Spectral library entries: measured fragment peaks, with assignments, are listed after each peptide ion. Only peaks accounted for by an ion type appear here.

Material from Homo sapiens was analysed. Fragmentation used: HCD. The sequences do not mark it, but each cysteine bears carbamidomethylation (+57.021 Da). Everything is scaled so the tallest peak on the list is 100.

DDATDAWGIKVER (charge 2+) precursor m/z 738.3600
102.055 12 immonium E
159.091 13 immonium W
175.119 34 y1
189.087 17 internal TD-CO
217.082 56 internal TD
231.061 38 b2
288.119 57 internal DAT
302.098 34 b3
304.160 11 y2
385.134 10 b4-H2O
403.147 14 b4
403.229 14 y3
444.263 11 y7++
479.778 23 y8++
500.157 12 b5-H2O
531.324 31 y4
537.291 18 y9++
571.197 10 b6-H2O
587.814 23 y10++
589.210 19 b6
623.333 29 y11++
644.415 10 y5
671.844 13 y12-H2O++
672.349 17 y12-H2O++ 13C
680.843 11 y12++
701.432 100 y6
729.351 15 precursor-H2O++
887.509 78 y7
958.551 44 y8
1073.576 63 y9
1174.621 28 y10
Estimated probability: 0.99